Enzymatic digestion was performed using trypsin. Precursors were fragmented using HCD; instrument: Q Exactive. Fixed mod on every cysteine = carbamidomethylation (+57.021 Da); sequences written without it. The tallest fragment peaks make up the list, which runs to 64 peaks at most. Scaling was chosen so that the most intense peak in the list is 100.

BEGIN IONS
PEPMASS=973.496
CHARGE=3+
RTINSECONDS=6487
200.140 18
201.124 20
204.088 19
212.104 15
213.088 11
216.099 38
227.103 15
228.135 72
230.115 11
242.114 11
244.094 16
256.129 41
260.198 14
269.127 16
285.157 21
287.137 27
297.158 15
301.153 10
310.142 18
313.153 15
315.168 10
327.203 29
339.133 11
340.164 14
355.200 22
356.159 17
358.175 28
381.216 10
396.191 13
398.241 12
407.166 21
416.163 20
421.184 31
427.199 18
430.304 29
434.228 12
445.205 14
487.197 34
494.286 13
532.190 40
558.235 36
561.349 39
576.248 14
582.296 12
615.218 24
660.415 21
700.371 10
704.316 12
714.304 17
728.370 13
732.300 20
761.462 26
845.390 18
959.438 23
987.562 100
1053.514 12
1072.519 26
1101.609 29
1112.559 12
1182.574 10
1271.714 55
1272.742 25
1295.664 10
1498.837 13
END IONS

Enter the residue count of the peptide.
It contains 29 residues.

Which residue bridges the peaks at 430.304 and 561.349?
That is a gap of 131.045, so it matches methionine (M) (residue mass 131.040).

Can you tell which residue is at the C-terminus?
Lysine, i.e. K.

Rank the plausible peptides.
SGAAASMPGMMDTVLNLGLNPETVMGLIK
Chance of being right: 99%

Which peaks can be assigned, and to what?
212.104: int. AAS-H2O
216.099: b3
230.115: int. AAS
260.198: y2
269.127: b4-H2O
285.157: int. NLG
287.137: b4
301.153: int. AAAS
327.203: int. VLN
340.164: b5-H2O
358.175: b5
398.241: int. LNLG
427.199: b6-H2O
430.304: y4
445.205: b6
494.286: y9 2+
532.190: int. PGMMD
558.235: b7-H2O
561.349: y5
576.248: b7
660.415: y6
761.462: y7
987.562: y9
1101.609: y10
1271.714: y12
1498.837: y14